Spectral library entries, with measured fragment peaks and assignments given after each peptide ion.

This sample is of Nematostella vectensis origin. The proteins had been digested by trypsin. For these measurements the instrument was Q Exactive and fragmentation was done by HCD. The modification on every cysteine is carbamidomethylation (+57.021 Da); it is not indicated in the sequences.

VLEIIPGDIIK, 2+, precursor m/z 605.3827
x=84.045 y=314 (imm(E-H2O))
x=84.082 y=574 (imm(K-NH3))
x=86.097 y=10000 (imm(L/I))
x=102.056 y=359 (imm(E))
x=104.053 y=343
x=110.072 y=1000
x=116.071 y=900
x=120.081 y=2056
x=129.103 y=875 (y1-H2O+)
x=130.087 y=284 (y1-NH3+)
x=136.076 y=419
x=143.118 y=388
x=147.113 y=642 (y1+)
x=159.092 y=1127
x=169.134 y=901
x=171.114 y=733
x=183.150 y=460
x=185.166 y=6094 (a2+)
x=197.129 y=752
x=199.181 y=3225 (int II-CO)
x=200.140 y=777
x=213.160 y=4778 (b2+)
x=214.120 y=511
x=215.140 y=956 (int LE-CO)
x=227.176 y=2280 (int II)
x=228.135 y=2046
x=233.166 y=920
x=243.134 y=1880 (int LE)
x=245.131 y=288
x=247.111 y=329
x=248.162 y=533
x=261.160 y=649
x=263.140 y=509
x=270.108 y=654 (int PGD)
x=270.182 y=922
x=286.156 y=770
x=312.156 y=506
x=319.112 y=1481
x=321.696 y=468 (y6++)
x=326.181 y=460
x=327.205 y=555
x=336.139 y=1342
x=341.219 y=1307
x=342.203 y=2881 (b3+)
x=355.199 y=474
x=356.219 y=848 (int LEI)
x=383.194 y=1234 (int IPGD)
x=427.293 y=407 (a4+)
x=441.197 y=443
x=455.288 y=1000 (b4+)
x=466.268 y=327
x=496.279 y=885 (int PGDII)
x=642.384 y=6602 (y6+)
x=663.836 y=1631
x=737.360 y=439
x=737.871 y=351
x=755.468 y=2336 (y7+)
x=758.374 y=413
x=856.510 y=325
x=868.553 y=1506 (y8+)
x=884.500 y=459
x=979.587 y=307 (y9-H2O+)
x=997.596 y=2346 (y9+)
x=1130.532 y=569
Estimated confidence: high

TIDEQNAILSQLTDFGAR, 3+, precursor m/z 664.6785
x=143.118 y=509
x=147.113 y=1577
x=150.092 y=947
x=157.098 y=478
x=159.092 y=1986
x=159.113 y=1781
x=166.087 y=1038
x=173.129 y=1188 (int LS-CO)
x=175.120 y=1823 (y1+)
x=183.114 y=497 (int LS-H2O)
x=183.150 y=1016
x=184.074 y=490
x=185.166 y=518
x=187.072 y=1118
x=187.109 y=1332
x=187.145 y=10000 (a2+)
x=197.129 y=1399 (b2-H2O+)
x=200.140 y=2761
x=201.124 y=3855 (int LS)
x=203.104 y=2043
x=211.144 y=536
x=215.139 y=5630 (b2+)
x=216.098 y=2296 (int SQ)
x=217.082 y=1024 (int TD)
x=227.176 y=1109 (int IL)
x=228.135 y=2451
x=229.119 y=1366 (int ID)
x=229.155 y=577
x=231.098 y=616
x=243.109 y=491 (int QN)
x=243.133 y=559
x=245.078 y=484 (int DE)
x=303.179 y=1851 (y3+)
x=311.172 y=490 (int LSQ-H2O)
x=329.185 y=588 (int LSQ)
x=351.161 y=571
x=386.680 y=953
x=450.248 y=4998 (y4+)
x=489.246 y=494 (y9-NH3++)
x=500.256 y=541
x=546.289 y=479
x=558.212 y=1831
x=565.279 y=2206 (y5+)
x=566.275 y=592
x=627.285 y=479
x=661.315 y=1136
x=666.322 y=7954 (y6+)
x=737.319 y=605
x=754.342 y=1953 (b7-H2O+)
x=755.334 y=1186
x=768.390 y=527
x=772.349 y=2639 (b7+)
x=774.393 y=561
x=779.408 y=4966 (y7+)
x=860.470 y=499
x=885.430 y=1591 (b8+)
x=890.436 y=582 (y8-NH3+)
x=892.466 y=1094
x=907.468 y=1871 (y8+)
x=977.479 y=548 (y9-NH3+)
x=994.503 y=4246 (y9+)
x=1102.609 y=1757
x=1107.580 y=2605 (y10+)
x=1261.610 y=563
Estimated confidence: high

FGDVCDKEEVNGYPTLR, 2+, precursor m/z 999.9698
x=143.636 y=1069
x=152.669 y=1011
x=166.510 y=1018
x=175.119 y=3635 (y1+)
x=227.103 y=1931
x=232.917 y=1125
x=264.568 y=1200
x=292.338 y=1139
x=307.047 y=1323
x=320.126 y=2091 (b3+)
x=391.199 y=1726
x=462.271 y=1271
x=486.306 y=9094 (y4+)
x=523.069 y=1157
x=573.310 y=2618
x=584.304 y=2015
x=658.326 y=1376
x=706.394 y=1691 (y6+)
x=820.431 y=5897 (y7+)
x=840.405 y=1831 (y14++)
x=870.404 y=4666
x=870.889 y=3908
x=956.438 y=5352
x=982.417 y=10000
x=991.463 y=1775 (parent-NH3++)
x=1157.630 y=2408
x=1177.585 y=4440 (y10+)
x=1261.573 y=1587
x=1420.711 y=1756 (y12+)
x=1580.729 y=2033 (y13+)
Estimated confidence: high

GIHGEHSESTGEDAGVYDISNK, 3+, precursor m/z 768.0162
x=159.077 y=937 (int TG)
x=187.072 y=1222 (int GE)
x=237.125 y=1661
x=239.114 y=959
x=244.094 y=809 (int DAG)
x=244.130 y=828 (y2-NH3+)
x=251.151 y=871 (int IH)
x=261.156 y=2360 (y2+)
x=265.119 y=1093
x=290.161 y=1398 (b3-H2O+)
x=302.098 y=1136 (int GED)
x=308.173 y=2878 (b3+)
x=316.152 y=954 (b6++)
x=348.189 y=5843 (y3+)
x=359.668 y=1012 (b7++)
x=403.150 y=947 (int TGED)
x=410.191 y=1125
x=415.183 y=1076 (b8-H2O++)
x=424.190 y=3483 (b8++)
x=458.699 y=1440 (b9-H2O++)
x=461.273 y=3468 (y4+)
x=467.707 y=1619 (b9++)
x=500.221 y=1300
x=500.772 y=2229
x=501.266 y=913
x=509.225 y=1998 (b10-H2O++)
x=511.736 y=808
x=518.234 y=881 (b10++)
x=537.735 y=1888 (b11-H2O++)
x=546.742 y=966 (b11++)
x=576.302 y=3839 (y5+)
x=583.723 y=2185
x=597.267 y=1382 (y11-NH3++)
x=611.263 y=3145 (b12++)
x=631.298 y=1685 (b6+)
x=643.815 y=808
x=659.772 y=1077 (b13-H2O++)
x=668.775 y=5532 (b13++)
x=704.293 y=2945 (b14++)
x=723.804 y=985 (b15-H2O++)
x=724.303 y=1061 (b15-H2O++ isotope)
x=732.805 y=4588 (b15++)
x=739.365 y=10000 (y6+)
x=758.379 y=935
x=758.890 y=1183
x=759.381 y=1560
x=782.335 y=1138 (b16++)
x=829.356 y=1002 (b8-H2O+)
x=834.383 y=856
x=838.434 y=2165 (y7+)
x=847.370 y=2185 (b8+)
x=895.454 y=8773 (y8+)
x=934.398 y=1305 (b9+)
x=966.492 y=3782 (y9+)
x=1017.449 y=827 (b10-H2O+)
x=1022.461 y=2155
x=1048.518 y=799
x=1081.523 y=4012 (y10+)
x=1092.473 y=935 (b11+)
x=1176.574 y=885
x=1210.563 y=979 (y11+)
x=1222.519 y=845
x=1267.583 y=2104 (y12+)
x=1464.605 y=948 (b15+)
Estimated confidence: high

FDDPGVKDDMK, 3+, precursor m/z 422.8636
x=88.040 y=147 (imm(D))
x=97.725 y=258
x=101.072 y=170
x=102.056 y=1226
x=103.055 y=669
x=104.053 y=432 (imm(M))
x=110.072 y=479
x=115.087 y=180
x=120.067 y=257
x=120.081 y=10000 (imm(F))
x=129.103 y=1978 (y1-H2O+)
x=130.087 y=1020 (y1-NH3+)
x=136.076 y=768
x=145.061 y=963
x=147.113 y=1494 (y1+)
x=155.082 y=485 (int PG)
x=173.056 y=2634
x=175.120 y=649
x=185.056 y=301
x=185.093 y=219
x=185.130 y=100
x=185.166 y=159
x=187.145 y=1321
x=197.129 y=250
x=199.181 y=336
x=203.067 y=270 (int DD-CO)
x=203.104 y=193
x=215.140 y=778
x=217.099 y=446
x=226.156 y=157
x=231.062 y=221 (int DD)
x=235.108 y=548 (a2+)
x=243.135 y=104
x=254.151 y=206 (int PGV)
x=258.146 y=210
x=263.104 y=512 (b2+)
x=274.188 y=448
x=278.154 y=2206 (y2+)
x=286.141 y=1011
x=357.180 y=165
x=359.158 y=300 (int KDD)
x=378.131 y=384 (b3+)
x=393.182 y=223 (y3+)
x=431.239 y=203
x=436.222 y=175 (y8-H2O++)
x=445.228 y=2737 (y8++)
x=488.259 y=2040
x=497.276 y=164 (int PGVKD)
x=502.740 y=174 (y9++)
x=508.210 y=227 (y4+)
x=515.249 y=178
x=531.291 y=343
x=559.296 y=2235
x=560.255 y=215 (y10++)
x=612.301 y=1328 (int PGVKDD)
x=624.379 y=101
x=630.360 y=1039
x=636.307 y=284 (y5+)
x=672.381 y=1182
x=731.381 y=176
x=743.337 y=280
x=792.394 y=640 (y7+)
x=842.354 y=257
x=889.447 y=282 (y8+)
Estimated confidence: high